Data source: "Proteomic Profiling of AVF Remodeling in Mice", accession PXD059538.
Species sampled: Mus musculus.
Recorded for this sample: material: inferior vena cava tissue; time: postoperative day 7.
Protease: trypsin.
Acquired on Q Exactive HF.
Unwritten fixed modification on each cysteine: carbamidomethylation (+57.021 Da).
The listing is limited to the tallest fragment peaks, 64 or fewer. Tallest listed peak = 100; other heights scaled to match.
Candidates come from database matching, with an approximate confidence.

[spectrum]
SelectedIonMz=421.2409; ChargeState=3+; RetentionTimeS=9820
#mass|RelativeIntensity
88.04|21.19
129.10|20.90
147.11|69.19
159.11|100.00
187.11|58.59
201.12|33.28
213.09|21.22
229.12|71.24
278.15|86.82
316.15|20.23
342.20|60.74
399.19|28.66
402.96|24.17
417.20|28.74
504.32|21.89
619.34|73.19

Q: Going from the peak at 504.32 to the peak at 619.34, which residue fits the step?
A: The match is aspartate (D): gap 115.02, residue mass 115.03.

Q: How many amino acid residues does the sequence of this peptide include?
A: 11 residues long.

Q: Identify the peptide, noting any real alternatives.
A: SVETLLDLIMK - secure, 99%

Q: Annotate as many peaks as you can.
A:
- D immonium, 88.04
- y1-H2O, 129.10
- y1, 147.11
- a2, 159.11
- b2, 187.11
- int(VE-CO), 201.12
- int(VE), 229.12
- y2, 278.15
- b3, 316.15
- int(LLD), 342.20
- b4-H2O, 399.19
- b4, 417.20
- y4, 504.32
- y5, 619.34

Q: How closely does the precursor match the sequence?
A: Taking 421.2406 as the calculated m/z, the error equals +0.7 ppm.

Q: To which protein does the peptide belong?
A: Ras-related protein Rab-27B (Rab27b, Q99P58), residues 173 to 183.

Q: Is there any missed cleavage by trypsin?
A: None present.